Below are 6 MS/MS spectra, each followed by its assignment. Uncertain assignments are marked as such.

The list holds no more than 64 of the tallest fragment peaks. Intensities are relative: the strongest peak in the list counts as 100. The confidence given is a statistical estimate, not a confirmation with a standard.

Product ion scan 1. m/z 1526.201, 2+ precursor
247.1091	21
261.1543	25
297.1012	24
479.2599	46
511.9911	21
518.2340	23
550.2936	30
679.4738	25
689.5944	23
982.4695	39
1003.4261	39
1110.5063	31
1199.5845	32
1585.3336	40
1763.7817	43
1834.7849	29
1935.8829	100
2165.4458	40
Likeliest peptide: VGTDMLEEQITAFEDYVQSMDVAAFNK (prob. 90%)
Chemical formula: C133H203N31O47S2
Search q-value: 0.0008
Species: Homo sapiens
Annotated peaks: 261.1543 is y2, 479.2599 is y4, 550.2936 is y5, 982.4695 is y9, 1110.5063 is y10, 1763.7817 is y15, 1834.7849 is y16, 1935.8829 is y17, 1003.4261 is b9, 1199.5845 is b11-H2O

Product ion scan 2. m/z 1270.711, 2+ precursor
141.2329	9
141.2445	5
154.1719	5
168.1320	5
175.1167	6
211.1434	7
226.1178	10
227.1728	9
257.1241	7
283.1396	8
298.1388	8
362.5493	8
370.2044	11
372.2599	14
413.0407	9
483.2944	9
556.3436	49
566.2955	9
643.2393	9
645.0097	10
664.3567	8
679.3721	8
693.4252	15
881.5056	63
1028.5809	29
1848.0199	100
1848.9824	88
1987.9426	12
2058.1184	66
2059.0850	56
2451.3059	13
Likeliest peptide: LLAGQPLPAEMTLAQLLTLLYDR (prob. 90%)
Chemical formula: C116H194N28O33S
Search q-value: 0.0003
Species: Homo sapiens
Annotated peaks: 175.1167 is y1, 566.2955 is y4, 679.3721 is y5, 1848.0199 is y16, 2058.1184 is y18, 227.1728 is b2, 483.2944 is b5, 693.4252 is b7, 257.1241 is int(AGQ), 283.1396 is int(GQP), 298.1388 is int(PAE), 370.2044 is int(LAGQ)

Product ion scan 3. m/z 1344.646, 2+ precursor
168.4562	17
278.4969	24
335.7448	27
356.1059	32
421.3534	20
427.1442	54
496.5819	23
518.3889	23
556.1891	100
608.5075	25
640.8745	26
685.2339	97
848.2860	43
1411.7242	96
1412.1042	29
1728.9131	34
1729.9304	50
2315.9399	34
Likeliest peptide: [-17.0265]-QEDAEEYLGFILNGLHEEMLNLK (prob. 60%)
Annotated peaks: 356.1059 is b3, 427.1442 is b4, 556.1891 is b5, 685.2339 is b6, 848.2860 is b7

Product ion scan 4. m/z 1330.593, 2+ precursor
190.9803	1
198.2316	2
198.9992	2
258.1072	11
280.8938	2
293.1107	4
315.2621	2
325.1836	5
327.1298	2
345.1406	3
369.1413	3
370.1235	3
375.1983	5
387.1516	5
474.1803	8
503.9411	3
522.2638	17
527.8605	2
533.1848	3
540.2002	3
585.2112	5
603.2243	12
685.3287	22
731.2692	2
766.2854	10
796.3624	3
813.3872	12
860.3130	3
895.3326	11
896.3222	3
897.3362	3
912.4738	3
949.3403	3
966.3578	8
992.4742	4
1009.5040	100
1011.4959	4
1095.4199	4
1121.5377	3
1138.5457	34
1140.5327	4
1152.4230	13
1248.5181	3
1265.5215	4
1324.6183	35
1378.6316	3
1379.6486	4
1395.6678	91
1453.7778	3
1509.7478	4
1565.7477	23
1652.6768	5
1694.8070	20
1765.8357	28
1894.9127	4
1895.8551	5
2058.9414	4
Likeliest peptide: SEQEEYEAEGIAWEPVQYFNNK (prob. 99%)
Chemical formula: C119H166N28O42
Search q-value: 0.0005
Species: Homo sapiens
Annotated peaks: 375.1983 is y3, 522.2638 is y4, 685.3287 is y5, 813.3872 is y6, 1009.5040 is y8, 1138.5457 is y9, 1324.6183 is y10, 1395.6678 is y11, 1565.7477 is y13, 1694.8070 is y14, 1765.8357 is y15, 1894.9127 is y16, 345.1406 is b3, 474.1803 is b4, 603.2243 is b5, 766.2854 is b6, 895.3326 is b7, 966.3578 is b8, 1095.4199 is b9, 1152.4230 is b10, 1265.5215 is b11, 796.3624 is y6-NH3, 992.4742 is y8-NH3, 1121.5377 is y9-NH3, 1378.6316 is y11-NH3, 327.1298 is b3-H2O, 585.2112 is b5-H2O, 949.3403 is b8-NH3, 258.1072 is int(EQ), 293.1107 is int(EY), 325.1836 is int(PVQ), 369.1413 is int(EQE-H2O), 387.1516 is int(EQE)

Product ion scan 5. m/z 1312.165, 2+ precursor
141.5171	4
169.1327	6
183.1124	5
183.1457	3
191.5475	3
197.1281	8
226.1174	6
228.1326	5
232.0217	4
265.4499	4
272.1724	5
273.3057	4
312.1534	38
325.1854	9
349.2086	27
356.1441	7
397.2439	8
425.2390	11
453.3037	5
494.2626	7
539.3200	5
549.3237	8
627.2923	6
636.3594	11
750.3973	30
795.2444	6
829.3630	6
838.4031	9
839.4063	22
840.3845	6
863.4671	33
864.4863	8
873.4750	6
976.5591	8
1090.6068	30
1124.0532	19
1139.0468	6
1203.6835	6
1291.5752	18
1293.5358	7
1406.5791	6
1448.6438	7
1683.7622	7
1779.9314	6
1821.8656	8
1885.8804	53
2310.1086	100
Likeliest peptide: ISIPVDISDSDM[+15.9949]MLNIINSSITTK (prob. 50%); or ISIPVDISDSDMM[+15.9949]LNIINSSITTK (prob. 40%)
Species: Homo sapiens
Annotated peaks under the best match: 349.2086 is y3, 549.3237 is y5, 636.3594 is y6, 750.3973 is y7, 863.4671 is y8, 976.5591 is y9, 1090.6068 is y10, 1203.6835 is y11, 1885.8804 is y17, 2310.1086 is y21, 183.1124 is b2-H2O, 169.1327 is int(PV-CO), 197.1281 is int(PV), 228.1326 is int(LN), 312.1534 is int(PVD), 397.2439 is int(SIPV), 425.2390 is int(IPVD), 627.2923 is int(PVDISD)

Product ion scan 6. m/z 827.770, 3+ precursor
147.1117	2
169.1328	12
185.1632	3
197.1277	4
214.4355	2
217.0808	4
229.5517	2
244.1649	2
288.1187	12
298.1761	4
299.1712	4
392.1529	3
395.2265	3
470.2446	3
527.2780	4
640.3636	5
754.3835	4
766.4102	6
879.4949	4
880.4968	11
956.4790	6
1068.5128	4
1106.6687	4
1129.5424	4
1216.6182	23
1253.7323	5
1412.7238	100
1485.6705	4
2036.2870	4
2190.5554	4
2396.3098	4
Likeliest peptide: QAVIDLMQGIPVTEDLYSIFTK (prob. 90%)
Chemical formula: C113H181N25O35S
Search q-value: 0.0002
Species: Homo sapiens
Annotated peaks: 147.1117 is y1, 395.2265 is y3, 298.1761 is y5²⁺, 1216.6182 is y10, 1412.7238 is y12, 299.1712 is b3, 527.2780 is b5, 640.3636 is b6, 956.4790 is b9, 754.3835 is b7-NH3, 169.1328 is int(PV-CO), 197.1277 is int(PV)

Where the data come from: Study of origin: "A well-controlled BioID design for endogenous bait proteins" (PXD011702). organism=Homo sapiens. The digesting enzyme was trypsin. What were the spectra measured on? Q Exactive. Charge deconvolution was applied to those fragments whose charge was readable.